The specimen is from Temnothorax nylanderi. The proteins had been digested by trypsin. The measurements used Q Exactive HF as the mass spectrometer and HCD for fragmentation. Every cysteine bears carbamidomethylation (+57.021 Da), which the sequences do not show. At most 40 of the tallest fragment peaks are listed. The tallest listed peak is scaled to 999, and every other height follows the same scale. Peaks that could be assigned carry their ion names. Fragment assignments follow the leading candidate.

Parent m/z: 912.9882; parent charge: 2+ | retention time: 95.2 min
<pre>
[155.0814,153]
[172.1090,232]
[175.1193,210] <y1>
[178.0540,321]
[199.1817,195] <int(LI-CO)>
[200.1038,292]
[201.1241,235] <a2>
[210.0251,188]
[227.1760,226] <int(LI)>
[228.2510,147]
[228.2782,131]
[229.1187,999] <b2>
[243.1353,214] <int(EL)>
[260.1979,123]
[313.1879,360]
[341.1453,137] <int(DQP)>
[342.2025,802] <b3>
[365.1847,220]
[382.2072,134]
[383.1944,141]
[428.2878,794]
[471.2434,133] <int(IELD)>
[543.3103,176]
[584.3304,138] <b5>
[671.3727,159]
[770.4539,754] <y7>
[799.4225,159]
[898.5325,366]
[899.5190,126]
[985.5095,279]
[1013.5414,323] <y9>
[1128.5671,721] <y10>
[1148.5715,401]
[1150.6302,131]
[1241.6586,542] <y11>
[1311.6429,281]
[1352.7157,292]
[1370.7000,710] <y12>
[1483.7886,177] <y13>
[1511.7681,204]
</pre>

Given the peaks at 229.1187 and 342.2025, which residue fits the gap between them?
Peak-to-peak difference 113.0838; matches leucine or isoleucine (L/I), residue mass 113.0841.

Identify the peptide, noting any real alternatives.
* VELIELDDQPLTANVR	very high